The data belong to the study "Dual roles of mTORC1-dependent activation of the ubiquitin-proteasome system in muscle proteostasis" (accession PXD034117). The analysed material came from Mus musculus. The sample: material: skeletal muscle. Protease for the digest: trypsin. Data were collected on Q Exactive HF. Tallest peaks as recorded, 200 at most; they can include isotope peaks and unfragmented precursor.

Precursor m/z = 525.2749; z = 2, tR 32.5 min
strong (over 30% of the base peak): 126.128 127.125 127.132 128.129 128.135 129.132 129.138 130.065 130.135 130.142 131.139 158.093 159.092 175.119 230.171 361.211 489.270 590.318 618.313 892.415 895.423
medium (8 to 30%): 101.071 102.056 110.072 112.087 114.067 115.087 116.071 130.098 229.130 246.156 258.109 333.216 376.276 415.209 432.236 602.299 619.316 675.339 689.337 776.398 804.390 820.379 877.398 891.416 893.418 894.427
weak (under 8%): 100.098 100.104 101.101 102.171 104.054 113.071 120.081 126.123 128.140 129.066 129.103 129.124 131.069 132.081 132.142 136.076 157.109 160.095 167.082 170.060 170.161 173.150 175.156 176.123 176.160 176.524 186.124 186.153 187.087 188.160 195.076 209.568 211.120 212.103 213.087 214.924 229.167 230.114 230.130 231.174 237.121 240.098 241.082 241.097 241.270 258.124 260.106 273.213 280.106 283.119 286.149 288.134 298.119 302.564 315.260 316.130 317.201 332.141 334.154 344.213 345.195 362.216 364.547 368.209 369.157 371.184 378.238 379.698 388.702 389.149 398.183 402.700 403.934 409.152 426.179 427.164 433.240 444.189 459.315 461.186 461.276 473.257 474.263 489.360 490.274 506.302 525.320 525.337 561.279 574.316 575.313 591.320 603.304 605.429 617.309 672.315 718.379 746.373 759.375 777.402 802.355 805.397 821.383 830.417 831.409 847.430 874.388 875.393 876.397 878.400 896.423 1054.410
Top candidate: [TMT6plex]-MAGAM[Oxidation]PAR (confidence 90%)
Mods: a TMT 6/10/11-plex tag on the N-terminus and oxidation on M5 | Calculated mass: 1048.5361 Da | Precursor mass error: -0.8 ppm | Intensity explained: 64% | Bonds covered: 5 of 7 | Protein: Aryl hydrocarbon receptor nuclear translocator 2 (Arnt2, Q61324) | Location: 35-42 | Species: Mus musculus | Neutral mass: 1048.535 Da | Order not fixed by the main ion series: A4-P6
Explained peaks: 104.054 -> M immonium, 112.087 -> R-NH3 immonium, 126.123 -> reporter, 126.128 -> reporter, 127.125 -> reporter, 127.132 -> reporter, 128.129 -> reporter, 128.135 -> reporter, 128.140 -> reporter, 129.132 -> reporter, 129.138 -> reporter, 130.135 -> reporter, 130.142 -> reporter, 131.139 -> reporter, 132.142 -> reporter iso1, 157.109 -> y1-H2O, 158.093 -> y1-NH3, 175.119 -> y1, 176.123 -> y1 iso1, 229.130 -> y2-NH3, 230.171 -> whole tag, 231.174 -> whole tag iso1, 246.156 -> y2, 316.130 -> AM[Oxidation]P internal, 333.216 -> a1, 361.211 -> b1, 362.216 -> b1 iso1, 461.276 -> a3, 489.270 -> b3, 490.274 -> b3 iso1, 561.279 -> y5, 618.313 -> y6, 619.316 -> y6 iso1, 672.315 -> y7-NH3, 689.337 -> y7, 776.398 -> a6, 777.402 -> a6 iso1, 804.390 -> b6, 805.397 -> b6 iso1